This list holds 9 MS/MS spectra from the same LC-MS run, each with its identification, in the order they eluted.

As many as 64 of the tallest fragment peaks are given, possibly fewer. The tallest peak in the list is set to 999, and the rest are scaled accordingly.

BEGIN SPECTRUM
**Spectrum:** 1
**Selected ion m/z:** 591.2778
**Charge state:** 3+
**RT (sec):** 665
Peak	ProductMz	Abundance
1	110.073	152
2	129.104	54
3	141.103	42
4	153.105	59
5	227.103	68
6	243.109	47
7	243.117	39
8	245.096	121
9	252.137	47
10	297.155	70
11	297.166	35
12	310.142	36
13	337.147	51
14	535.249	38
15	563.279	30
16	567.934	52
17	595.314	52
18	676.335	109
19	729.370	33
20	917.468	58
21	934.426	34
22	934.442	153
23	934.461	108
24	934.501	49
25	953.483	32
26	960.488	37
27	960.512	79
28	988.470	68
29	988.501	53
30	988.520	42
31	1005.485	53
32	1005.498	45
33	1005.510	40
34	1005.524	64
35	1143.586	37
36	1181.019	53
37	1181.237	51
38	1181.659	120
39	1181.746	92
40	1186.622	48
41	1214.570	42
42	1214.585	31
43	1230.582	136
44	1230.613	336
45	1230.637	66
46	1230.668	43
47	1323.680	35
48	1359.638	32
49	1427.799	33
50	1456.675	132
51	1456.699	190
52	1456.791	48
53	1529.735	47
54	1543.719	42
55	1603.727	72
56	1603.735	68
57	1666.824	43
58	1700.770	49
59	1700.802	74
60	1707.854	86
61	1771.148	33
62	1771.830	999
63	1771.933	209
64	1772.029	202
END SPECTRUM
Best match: APM(+15.99)PEPQAPGRYFAHS [98%]
Calculated mass: 1770.8148 Da
Fragment assignments: 110.073 = imm H, 141.103 = a2, 243.109 = y2, 252.137 = b3-CH4SO, 297.155 = internal-PQA, 535.249 = y14(3+), 934.461 = y8, 988.470 = y9-NH3, 1005.485 = y9, 1230.613 = y11, 1359.638 = y12, 1456.699 = y13, 1529.735 = b14, 1603.735 = y14, 1666.824 = b15, 1700.770 = y15, 1771.830 = parent

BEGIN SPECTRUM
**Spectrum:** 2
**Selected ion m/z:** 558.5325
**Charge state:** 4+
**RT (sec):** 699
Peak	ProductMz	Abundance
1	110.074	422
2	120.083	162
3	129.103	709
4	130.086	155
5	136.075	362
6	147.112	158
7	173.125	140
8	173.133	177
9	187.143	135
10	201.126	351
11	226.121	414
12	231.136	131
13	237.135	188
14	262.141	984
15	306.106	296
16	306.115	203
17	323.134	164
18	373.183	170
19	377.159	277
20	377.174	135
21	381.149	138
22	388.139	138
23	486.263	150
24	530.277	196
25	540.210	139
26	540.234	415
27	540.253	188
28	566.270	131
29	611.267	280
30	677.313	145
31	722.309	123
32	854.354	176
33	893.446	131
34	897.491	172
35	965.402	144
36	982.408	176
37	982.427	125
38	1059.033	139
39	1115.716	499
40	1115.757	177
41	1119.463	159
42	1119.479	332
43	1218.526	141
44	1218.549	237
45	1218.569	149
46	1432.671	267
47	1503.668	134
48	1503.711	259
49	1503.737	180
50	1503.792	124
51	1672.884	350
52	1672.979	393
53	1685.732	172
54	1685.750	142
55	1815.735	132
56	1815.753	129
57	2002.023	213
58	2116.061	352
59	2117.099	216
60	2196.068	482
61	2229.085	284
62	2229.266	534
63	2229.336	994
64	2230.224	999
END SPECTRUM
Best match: NPQFIKATIVHQDQAYDDK [99%]
Calculated mass: 2230.1018 Da
Species: Homo sapiens
Fragment assignments: 110.074 = imm H, 120.083 = imm F, 129.103 = y1-H2O, 130.086 = y1-NH3, 136.075 = imm Y, 147.112 = y1, 262.141 = y2, 323.134 = b3-NH3, 373.183 = internal-PQF, 377.174 = y3, 381.149 = internal-HQD, 540.234 = y4, 611.267 = y5, 722.309 = y6-NH3, 854.354 = y7, 965.402 = y8-NH3, 982.408 = y8, 1059.033 = y18(2+), 1119.463 = y9, 1218.549 = y10, 1432.671 = y12, 1503.711 = y13, 2002.023 = y17-H2O, 2117.099 = y18

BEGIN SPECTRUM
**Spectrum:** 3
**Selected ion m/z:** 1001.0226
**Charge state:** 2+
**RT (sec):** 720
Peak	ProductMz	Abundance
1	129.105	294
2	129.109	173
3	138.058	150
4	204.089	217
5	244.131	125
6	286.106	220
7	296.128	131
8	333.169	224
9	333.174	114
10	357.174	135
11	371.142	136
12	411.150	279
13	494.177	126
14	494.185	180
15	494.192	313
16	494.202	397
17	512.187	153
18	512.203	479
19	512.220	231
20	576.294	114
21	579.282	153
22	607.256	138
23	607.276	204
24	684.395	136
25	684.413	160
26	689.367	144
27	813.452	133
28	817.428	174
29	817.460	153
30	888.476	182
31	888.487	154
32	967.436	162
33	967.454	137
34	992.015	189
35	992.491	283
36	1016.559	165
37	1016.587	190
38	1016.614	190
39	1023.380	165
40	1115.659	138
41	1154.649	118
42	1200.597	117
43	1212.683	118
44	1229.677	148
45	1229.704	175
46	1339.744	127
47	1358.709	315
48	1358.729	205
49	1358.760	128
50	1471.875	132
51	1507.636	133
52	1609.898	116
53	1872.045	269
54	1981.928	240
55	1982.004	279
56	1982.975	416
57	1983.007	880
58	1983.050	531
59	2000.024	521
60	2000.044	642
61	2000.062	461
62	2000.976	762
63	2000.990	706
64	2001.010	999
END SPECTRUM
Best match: EPSDTIENVKAKIQDKEG [99%]
Calculated mass: 2000.0062 Da
Fragment assignments: 296.128 = b3-H2O, 333.174 = y3, 411.150 = b4-H2O, 512.203 = b5-H2O, 689.367 = y6, 817.428 = y7, 888.476 = y8, 967.436 = b9-H2O, 992.015 = parent-H2O(2+), 992.491 = parent-NH3(2+), 1016.587 = y9, 1115.659 = y10, 1212.683 = y11-NH3, 1229.677 = y11, 1358.729 = y12, 1872.045 = y17, 2001.010 = parent

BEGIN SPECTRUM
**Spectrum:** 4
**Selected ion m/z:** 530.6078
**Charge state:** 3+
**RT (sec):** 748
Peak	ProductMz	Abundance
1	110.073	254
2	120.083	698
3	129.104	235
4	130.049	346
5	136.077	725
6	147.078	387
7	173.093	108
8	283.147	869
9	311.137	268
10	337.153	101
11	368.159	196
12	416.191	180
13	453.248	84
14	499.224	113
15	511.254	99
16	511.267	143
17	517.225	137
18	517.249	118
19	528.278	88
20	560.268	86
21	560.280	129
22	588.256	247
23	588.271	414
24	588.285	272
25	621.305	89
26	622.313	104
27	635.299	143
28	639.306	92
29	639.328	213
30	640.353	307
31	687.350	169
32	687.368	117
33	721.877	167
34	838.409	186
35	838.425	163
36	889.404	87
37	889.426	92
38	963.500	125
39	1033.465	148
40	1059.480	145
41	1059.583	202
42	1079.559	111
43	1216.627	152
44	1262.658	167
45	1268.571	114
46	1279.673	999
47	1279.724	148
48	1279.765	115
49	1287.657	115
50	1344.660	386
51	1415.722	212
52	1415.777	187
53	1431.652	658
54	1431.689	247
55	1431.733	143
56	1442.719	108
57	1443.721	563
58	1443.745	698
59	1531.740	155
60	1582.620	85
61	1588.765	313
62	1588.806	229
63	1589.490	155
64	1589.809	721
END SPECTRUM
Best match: FYGIKNDIQHAGVQ [99%]
Calculated mass: 1588.7998 Da
Species: Homo sapiens
Fragment assignments: 110.073 = imm H, 120.083 = imm F, 130.049 = y1-NH3, 136.077 = imm Y, 147.078 = y1, 283.147 = a2, 311.137 = b2, 368.159 = b3, 511.267 = y5, 622.313 = y6-NH3, 639.328 = y6, 640.353 = y12(2+), 721.877 = y13(2+), 838.409 = b7, 963.500 = y9-H2O, 1079.559 = b9, 1216.627 = b10, 1262.658 = y12-NH3, 1279.673 = y12, 1287.657 = b11, 1344.660 = b12, 1442.719 = y13, 1443.745 = b13, 1589.809 = parent

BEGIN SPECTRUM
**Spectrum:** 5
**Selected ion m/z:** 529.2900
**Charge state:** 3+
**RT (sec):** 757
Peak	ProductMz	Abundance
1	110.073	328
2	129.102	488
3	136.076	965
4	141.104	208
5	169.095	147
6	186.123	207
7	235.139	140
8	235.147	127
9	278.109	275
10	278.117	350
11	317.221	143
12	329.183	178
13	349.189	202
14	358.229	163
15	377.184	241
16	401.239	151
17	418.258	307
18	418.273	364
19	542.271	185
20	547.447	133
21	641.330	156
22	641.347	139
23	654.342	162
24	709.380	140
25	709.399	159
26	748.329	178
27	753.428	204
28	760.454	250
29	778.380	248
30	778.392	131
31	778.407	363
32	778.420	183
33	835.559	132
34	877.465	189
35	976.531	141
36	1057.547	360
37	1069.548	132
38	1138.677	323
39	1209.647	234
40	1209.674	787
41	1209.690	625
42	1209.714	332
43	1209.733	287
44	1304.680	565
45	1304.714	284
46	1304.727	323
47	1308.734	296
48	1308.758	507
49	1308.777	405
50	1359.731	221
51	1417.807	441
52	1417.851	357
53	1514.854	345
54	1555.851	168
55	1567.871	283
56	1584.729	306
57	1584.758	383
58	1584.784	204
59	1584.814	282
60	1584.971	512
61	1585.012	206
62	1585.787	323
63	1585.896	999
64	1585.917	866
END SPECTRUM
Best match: APISLQVVHVETHR [90%]
Calculated mass: 1584.8736 Da
Species: Homo sapiens
Fragment assignments: 110.073 = imm H, 141.104 = a2, 169.095 = b2, 542.271 = y4, 641.330 = y5, 709.399 = b7, 778.392 = y6, 877.465 = y7, 976.531 = y8, 1304.714 = y11, 1417.807 = y12, 1514.854 = y13, 1585.896 = parent
Likely also present: GGYVAYSKAATVTGKL (3+), giving 278.117 = b3, 317.221 = y3, 377.184 = b4, 418.273 = y4, 760.454 = y8, 1209.690 = y12, 1308.758 = y13

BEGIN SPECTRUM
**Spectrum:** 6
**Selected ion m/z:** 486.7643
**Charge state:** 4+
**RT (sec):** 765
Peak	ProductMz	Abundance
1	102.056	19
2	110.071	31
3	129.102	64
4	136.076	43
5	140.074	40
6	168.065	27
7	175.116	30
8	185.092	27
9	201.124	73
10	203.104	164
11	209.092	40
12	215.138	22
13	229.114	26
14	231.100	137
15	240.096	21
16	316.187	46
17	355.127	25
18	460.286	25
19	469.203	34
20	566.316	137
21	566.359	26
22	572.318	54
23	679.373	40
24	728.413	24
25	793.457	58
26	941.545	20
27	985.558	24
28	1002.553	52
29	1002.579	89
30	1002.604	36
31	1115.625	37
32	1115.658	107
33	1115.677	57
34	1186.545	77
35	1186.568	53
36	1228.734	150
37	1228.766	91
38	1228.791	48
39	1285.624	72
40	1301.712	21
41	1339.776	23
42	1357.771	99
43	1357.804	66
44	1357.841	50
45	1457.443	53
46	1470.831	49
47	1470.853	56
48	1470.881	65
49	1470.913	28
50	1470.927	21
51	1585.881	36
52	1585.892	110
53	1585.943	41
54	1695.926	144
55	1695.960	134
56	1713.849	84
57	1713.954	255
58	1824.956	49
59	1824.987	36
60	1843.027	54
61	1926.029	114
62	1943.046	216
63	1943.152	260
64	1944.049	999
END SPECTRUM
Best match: TEQDLELIKERETAIR [99%]
Calculated mass: 1943.0324 Da
Species: Homo sapiens
Fragment assignments: 102.056 = imm E, 175.116 = y1, 203.104 = a2, 231.100 = b2, 460.286 = y4, 572.318 = y5-NH3, 679.373 = y11(2+), 728.413 = y6-NH3, 793.457 = y13(2+), 985.558 = y8-NH3, 1002.579 = y8, 1115.658 = y9, 1228.734 = y10, 1339.776 = y11-H2O, 1357.771 = y11, 1470.853 = y12, 1585.892 = y13, 1695.926 = y14-H2O, 1713.954 = y14, 1824.987 = y15-H2O, 1843.027 = y15, 1944.049 = parent

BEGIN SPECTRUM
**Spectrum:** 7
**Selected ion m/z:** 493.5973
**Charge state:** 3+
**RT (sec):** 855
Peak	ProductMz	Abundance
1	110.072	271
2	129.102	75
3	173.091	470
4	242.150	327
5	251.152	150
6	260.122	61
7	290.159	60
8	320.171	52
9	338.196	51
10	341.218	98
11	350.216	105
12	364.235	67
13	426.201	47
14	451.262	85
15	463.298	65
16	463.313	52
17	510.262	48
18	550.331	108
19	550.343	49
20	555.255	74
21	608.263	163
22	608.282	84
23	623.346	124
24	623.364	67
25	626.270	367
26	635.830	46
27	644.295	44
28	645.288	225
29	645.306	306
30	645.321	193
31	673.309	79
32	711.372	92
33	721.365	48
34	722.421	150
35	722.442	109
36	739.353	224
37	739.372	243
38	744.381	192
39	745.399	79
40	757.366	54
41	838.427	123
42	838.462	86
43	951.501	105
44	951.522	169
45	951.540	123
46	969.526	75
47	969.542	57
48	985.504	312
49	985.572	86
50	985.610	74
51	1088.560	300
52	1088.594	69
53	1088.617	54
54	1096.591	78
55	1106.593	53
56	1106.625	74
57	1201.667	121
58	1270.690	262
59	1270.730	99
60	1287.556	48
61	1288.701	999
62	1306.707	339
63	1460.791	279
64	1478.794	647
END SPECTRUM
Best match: EAEDKAIVIHISPG [99%]
Calculated mass: 1477.7777 Da
Species: Homo sapiens
Fragment assignments: 110.072 = imm H, 173.091 = y2, 251.152 = internal-IH, 260.122 = y3, 350.216 = internal-VIH, 364.235 = internal-IHI, 451.262 = internal-IHIS, 463.298 = internal-IVIH, 510.262 = y5, 555.255 = b5-H2O, 623.346 = y6, 626.270 = b6-H2O, 644.295 = b6, 645.321 = b12-NH3(2+), 722.421 = y7, 739.353 = b7-H2O, 757.366 = b7, 838.427 = b8-H2O, 951.522 = b9-H2O, 969.526 = b9, 1088.560 = b10-H2O, 1106.593 = b10, 1201.667 = b11-H2O, 1288.701 = b12-H2O, 1306.707 = b12, 1478.794 = parent

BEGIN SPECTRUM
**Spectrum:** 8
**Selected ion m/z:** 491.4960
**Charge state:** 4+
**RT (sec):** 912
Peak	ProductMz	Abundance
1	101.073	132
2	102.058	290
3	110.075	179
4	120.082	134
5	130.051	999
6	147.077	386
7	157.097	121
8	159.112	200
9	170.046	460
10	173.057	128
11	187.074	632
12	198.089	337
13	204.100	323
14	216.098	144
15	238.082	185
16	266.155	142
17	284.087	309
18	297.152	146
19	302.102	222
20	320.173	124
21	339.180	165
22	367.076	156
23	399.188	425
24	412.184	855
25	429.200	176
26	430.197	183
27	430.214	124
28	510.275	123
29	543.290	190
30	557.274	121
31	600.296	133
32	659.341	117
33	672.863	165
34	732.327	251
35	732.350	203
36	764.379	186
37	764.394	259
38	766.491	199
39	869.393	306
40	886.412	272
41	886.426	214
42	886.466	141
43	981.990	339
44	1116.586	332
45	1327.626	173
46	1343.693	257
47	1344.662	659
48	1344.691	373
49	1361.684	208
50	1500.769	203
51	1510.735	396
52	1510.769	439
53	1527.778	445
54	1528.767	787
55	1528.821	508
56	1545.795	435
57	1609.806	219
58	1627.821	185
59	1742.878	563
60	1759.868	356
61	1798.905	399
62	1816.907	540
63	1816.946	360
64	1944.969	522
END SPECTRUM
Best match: QSVDYRHKFSLPSVDGQ [90%]
Calculated mass: 1961.9595 Da
Species: Homo sapiens
Fragment assignments: 101.073 = a1, 120.082 = imm F, 130.051 = y1-NH3, 147.077 = y1, 173.057 = internal-DG, 187.074 = y2-NH3, 198.089 = b2-H2O, 204.100 = y2, 216.098 = b2, 297.152 = b3-H2O, 302.102 = y3-NH3, 320.173 = internal-YR, 399.188 = internal-PSVD, 412.184 = b4-H2O, 430.197 = b4, 672.863 = b11-NH3(2+), 732.327 = b6-NH3, 764.394 = b13-H2O(2+), 869.393 = b7-NH3, 886.412 = b7, 981.990 = parent(2+), 1343.693 = b11-H2O, 1344.662 = b11-NH3, 1344.691 = b11-H2O+i, 1361.684 = b11, 1527.778 = b13-H2O, 1528.767 = b13-NH3, 1545.795 = b13, 1627.821 = b14-NH3, 1742.878 = b15-NH3, 1759.868 = b15, 1798.905 = b16-H2O, 1816.907 = b16

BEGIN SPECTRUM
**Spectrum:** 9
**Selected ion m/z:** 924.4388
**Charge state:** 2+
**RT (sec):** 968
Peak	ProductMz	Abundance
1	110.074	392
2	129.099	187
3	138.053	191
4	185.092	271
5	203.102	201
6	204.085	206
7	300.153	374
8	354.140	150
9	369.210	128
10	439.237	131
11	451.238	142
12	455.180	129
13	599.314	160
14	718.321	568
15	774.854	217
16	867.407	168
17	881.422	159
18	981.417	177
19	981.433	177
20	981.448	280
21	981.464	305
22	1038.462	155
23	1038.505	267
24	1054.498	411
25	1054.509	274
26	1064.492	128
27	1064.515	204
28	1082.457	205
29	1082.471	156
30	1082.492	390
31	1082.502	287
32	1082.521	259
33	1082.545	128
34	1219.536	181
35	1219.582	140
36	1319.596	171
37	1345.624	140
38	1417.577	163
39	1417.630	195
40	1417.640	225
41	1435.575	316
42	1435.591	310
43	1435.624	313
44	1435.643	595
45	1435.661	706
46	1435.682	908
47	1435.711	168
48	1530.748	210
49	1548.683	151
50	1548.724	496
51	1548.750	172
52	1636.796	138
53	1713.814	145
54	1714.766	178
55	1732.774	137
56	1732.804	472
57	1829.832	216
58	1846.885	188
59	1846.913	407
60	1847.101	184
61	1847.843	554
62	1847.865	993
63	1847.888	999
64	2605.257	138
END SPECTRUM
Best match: SGERFTCTVTHTDLPSP [90%]
Calculated mass: 1846.8520 Da
Fragment assignments: 110.074 = imm H, 185.092 = y2-H2O, 203.102 = y2, 300.153 = y3, 354.140 = internal-HTD, 718.321 = b13(2+), 774.854 = b14(2+), 867.407 = y8, 981.448 = b9, 1054.498 = a10, 1064.492 = b10-H2O, 1082.492 = b10, 1219.536 = b11, 1417.630 = b13-H2O, 1435.624 = b13, 1530.748 = b14-H2O, 1548.724 = b14, 1714.766 = b16-H2O, 1732.804 = b16, 1847.865 = parent

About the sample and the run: Material from Homo sapiens was analysed. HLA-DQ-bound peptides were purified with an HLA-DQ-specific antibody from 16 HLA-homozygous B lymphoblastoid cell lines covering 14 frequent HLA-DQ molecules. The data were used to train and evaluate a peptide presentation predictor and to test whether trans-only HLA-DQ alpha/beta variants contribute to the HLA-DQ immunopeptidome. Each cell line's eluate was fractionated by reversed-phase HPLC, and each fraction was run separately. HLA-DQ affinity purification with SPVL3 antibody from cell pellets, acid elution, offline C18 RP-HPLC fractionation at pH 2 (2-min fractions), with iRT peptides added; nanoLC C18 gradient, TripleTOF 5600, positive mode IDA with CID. Protease digestion: not performed. Instrument: TripleTOF 5600.